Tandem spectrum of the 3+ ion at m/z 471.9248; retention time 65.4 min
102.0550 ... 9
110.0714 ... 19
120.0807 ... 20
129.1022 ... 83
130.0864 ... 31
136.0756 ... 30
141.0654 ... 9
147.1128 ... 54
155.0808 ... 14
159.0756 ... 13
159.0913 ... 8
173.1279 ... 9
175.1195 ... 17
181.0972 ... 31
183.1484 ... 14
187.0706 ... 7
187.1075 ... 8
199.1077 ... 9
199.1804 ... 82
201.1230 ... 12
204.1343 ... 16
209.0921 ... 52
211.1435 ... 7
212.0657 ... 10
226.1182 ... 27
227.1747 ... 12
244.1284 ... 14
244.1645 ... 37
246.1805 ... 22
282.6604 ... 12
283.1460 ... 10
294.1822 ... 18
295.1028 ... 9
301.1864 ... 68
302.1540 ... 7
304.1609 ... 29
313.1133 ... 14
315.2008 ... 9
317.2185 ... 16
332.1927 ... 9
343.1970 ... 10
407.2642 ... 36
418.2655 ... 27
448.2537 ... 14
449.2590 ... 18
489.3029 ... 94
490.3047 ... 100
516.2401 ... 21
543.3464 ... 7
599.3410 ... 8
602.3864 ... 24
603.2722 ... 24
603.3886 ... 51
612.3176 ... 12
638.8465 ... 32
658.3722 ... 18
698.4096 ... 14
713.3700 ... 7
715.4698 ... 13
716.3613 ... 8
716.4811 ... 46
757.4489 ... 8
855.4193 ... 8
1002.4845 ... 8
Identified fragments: 199.1804 [a2]; 304.1609 [y2]; 603.2722 [y5]; 516.2401 [y4]; 175.1195 [y1]; 698.4096 [b6]; 227.1747 [b2]; 102.0550 [imm. E]; 599.3410 [b5]; 716.3613 [y6]
Suggested sequence: LIDKEVISPDT(fo)R [tentative, 40%]

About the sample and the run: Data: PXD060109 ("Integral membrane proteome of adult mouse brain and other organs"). The sample under study is from Mus musculus. The sample: genotype: wild type; material: spleen; extract: integral membrane fraction (carbonate-extracted); time: adult. Enzyme: trypsin.